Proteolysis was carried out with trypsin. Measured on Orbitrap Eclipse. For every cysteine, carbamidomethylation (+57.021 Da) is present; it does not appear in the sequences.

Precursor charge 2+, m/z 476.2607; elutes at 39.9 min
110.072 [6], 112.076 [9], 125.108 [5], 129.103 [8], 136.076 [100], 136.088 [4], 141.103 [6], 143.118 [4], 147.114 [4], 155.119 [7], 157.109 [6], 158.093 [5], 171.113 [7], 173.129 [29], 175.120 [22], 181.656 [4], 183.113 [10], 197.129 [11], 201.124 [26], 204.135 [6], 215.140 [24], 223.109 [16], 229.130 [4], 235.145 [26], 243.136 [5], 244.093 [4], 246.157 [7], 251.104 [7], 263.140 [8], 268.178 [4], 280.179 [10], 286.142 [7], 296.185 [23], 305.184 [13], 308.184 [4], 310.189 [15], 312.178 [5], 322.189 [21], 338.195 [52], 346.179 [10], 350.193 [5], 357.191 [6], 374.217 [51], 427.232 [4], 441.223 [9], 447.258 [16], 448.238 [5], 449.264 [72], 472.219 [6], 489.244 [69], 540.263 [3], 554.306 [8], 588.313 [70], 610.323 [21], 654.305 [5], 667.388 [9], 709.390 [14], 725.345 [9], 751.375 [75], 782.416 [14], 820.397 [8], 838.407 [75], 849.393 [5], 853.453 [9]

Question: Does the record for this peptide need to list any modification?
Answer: The answer is no.

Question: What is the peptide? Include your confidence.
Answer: EIVYAATGK - very high

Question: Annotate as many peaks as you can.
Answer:
- 147.114: y1
- 204.135: y2
- 305.184: y3
- 447.258: y5
- 610.323: y6
- 709.390: y7
- 243.136: b2
- 129.103: y1-H2O
- 215.140: a2
- 136.076: immonium Y
Probably mixed in: LSYVDQAR/2 at m/z 476.25, with y1 175.120, b2 201.124, y2 246.157, y3 374.217, y4 489.244, y5 588.313, y6 751.375, y7 838.407